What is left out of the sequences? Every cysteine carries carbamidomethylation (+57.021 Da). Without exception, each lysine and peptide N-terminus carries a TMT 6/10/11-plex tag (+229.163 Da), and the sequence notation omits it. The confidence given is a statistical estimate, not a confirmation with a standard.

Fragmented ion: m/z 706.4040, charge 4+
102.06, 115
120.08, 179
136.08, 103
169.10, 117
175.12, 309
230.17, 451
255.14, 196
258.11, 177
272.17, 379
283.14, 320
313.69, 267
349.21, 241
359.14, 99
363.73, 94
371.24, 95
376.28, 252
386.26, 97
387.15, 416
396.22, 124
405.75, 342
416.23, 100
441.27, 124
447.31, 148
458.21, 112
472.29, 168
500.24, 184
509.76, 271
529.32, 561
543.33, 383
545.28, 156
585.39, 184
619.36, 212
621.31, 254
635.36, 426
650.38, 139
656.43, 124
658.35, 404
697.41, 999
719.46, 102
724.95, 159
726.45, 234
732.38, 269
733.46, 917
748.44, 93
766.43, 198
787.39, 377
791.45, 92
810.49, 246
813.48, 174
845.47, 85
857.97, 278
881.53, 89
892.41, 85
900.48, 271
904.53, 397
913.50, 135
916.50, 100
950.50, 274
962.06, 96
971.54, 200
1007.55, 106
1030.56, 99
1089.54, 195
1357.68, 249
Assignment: DALPALANLKPTCVLEDATVPR
ID confidence: 99%
Other contenders: nothing close
Modifications: only the fixed ones; Elemental formula: C119[13C]8H214N30[15N]2O37S; Calculated mass: 2821.5777 Da; Precursor error: +3.2 ppm; Explained intensity: 52%; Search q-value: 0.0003
Labelled peaks: y1 +R 175.12, y2 +P 272.17, y3 +V 371.24, y4 +T 472.29, y5 +A 543.33, y6 +D 658.35, y7 +E 787.39, y8 +L 900.48, y12 1357.68, y13²⁺ +K 857.97, y15²⁺ +NL 971.54, b2 +DA 416.23, b3 +L 529.32, b5 +PA 697.41, b6 +L 810.49, b7 +A 881.53, b10²⁺ +NLK 733.46, b14²⁺ 962.06, y2-NH3 255.14, b10-NH3²⁺ 724.95, int. PA 169.10, int. PTC 359.14, int. PTCV 458.21, int. NLK 585.39, int. ANLK 656.43, imm E 102.06, whole tag 230.17
Further peaks fit a co-eluting peptide: YLELSDLNESPELLVR, 3+, precursor 707.06. Ions: b3 635.36, y6 726.45, b4 748.44, y7 813.48, b6 950.50

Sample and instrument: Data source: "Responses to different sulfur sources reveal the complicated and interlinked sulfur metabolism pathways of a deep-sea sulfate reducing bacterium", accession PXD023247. The sample comes from Oceanidesulfovibrio marinus. The proteins underwent trypsin digestion. The mass spectrometer used was Q Exactive Plus, with HCD as the fragmentation method.